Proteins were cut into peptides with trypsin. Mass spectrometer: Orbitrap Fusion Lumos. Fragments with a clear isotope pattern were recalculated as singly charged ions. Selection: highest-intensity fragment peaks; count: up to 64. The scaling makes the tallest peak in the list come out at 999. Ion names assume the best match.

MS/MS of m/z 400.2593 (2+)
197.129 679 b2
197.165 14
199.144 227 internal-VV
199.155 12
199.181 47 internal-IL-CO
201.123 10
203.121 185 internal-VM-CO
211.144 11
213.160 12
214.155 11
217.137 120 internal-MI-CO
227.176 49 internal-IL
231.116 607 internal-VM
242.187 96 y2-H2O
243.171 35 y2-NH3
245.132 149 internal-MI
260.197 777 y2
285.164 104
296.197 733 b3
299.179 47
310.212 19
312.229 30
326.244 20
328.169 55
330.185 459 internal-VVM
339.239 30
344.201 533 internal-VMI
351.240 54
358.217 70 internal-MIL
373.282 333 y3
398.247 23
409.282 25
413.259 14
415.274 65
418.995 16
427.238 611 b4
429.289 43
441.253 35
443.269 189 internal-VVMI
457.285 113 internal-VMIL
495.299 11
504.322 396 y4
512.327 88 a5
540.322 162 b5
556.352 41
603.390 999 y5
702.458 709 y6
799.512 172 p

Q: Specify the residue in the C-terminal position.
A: Lysine (K)

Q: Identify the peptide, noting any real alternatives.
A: PVVMILK, probability 0.99

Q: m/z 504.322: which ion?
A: m/z 504.322 = y4; the last 4 residues (MILK), charge 1+.

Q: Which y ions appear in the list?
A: y2, y3, y4, y5 and y6.

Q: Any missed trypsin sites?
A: None present.

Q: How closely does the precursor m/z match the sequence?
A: The calculated m/z comes out at 400.2591, for an error of +0.4 ppm.